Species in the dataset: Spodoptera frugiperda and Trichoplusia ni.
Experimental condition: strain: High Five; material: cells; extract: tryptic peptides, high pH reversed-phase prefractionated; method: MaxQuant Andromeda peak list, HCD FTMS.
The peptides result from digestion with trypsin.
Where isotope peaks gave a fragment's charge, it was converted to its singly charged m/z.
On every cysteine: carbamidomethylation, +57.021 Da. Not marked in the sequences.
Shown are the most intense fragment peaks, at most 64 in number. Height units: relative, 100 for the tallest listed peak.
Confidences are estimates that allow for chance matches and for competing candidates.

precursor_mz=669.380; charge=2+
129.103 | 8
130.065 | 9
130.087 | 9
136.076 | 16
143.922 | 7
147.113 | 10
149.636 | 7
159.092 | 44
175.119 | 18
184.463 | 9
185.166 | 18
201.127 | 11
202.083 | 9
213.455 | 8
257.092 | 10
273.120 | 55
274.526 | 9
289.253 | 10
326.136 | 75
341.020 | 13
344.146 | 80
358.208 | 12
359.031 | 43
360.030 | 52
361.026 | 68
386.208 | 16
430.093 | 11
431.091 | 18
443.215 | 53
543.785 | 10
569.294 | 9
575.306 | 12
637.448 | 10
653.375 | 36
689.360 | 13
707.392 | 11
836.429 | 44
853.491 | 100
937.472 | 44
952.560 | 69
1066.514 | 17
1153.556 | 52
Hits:
* SANLVSLGALQHK (90%)
Molecular formula: C58H100N18O18
Calculated monoisotopic mass: 1336.7463 Da
Matched intensity: 28%
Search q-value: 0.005
From protein: DNA-directed RNA polymerase III subunit RPC4 isoform X1 (LOC113502142, A0A7E5WF68)
Protein positions: 339-351
Organism: Trichoplusia ni
Observed mass: 1336.745 Da
Identified fragments:
mz,ion
147.11,y(1)
653.38,y(6)
853.49,y(8)
952.56,y(9)
273.12,b(3)
386.21,b(4)
129.10,y(1)-H2O
130.09,y(1)-NH3
358.21,a(4)